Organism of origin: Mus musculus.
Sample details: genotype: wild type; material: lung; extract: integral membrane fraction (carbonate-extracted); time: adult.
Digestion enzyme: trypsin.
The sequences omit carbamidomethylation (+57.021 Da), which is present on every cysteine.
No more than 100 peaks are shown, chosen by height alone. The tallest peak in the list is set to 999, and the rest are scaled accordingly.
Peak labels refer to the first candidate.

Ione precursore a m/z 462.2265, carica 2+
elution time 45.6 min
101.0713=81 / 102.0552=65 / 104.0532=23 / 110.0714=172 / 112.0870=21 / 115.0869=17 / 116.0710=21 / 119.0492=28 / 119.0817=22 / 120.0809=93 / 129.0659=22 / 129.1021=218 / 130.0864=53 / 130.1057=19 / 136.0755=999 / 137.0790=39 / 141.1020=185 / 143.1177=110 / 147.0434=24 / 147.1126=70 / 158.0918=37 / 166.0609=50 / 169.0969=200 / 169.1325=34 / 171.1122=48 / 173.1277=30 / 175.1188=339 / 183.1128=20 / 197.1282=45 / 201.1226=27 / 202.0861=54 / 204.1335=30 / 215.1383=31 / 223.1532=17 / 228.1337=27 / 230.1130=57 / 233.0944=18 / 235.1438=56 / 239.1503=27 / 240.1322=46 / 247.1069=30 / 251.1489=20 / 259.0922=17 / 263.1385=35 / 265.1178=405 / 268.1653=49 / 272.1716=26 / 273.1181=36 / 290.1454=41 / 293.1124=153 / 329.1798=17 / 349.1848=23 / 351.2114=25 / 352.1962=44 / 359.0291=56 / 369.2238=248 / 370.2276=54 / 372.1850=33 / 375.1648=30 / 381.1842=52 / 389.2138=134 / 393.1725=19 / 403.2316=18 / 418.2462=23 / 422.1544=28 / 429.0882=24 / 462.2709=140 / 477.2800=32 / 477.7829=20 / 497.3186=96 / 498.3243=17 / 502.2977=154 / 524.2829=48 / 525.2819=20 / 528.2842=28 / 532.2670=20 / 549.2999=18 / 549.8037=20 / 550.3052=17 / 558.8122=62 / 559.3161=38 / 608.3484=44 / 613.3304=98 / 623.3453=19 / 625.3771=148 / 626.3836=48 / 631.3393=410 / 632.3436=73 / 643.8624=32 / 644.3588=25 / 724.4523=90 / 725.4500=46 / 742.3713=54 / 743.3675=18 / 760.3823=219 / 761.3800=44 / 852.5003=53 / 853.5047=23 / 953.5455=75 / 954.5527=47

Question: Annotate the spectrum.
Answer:
mz,ion
102.06,immonium E
112.09,immonium R-NH3
136.08,immonium Y
137.08,immonium Y M+1
158.09,y1-NH3
175.12,y1
259.09,int(EE)
265.12,a2
273.12,y2-NH3
290.15,y2
293.11,b2
372.19,y3-NH3
389.21,y3
422.15,b3
502.30,y4
613.33,y5-H2O
631.34,y5
632.34,y5 M+1
742.37,y6-H2O
760.38,y6
761.38,y6 M+1

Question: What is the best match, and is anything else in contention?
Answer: YEEIVDR - 98%

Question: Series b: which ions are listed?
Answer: b2 and b3.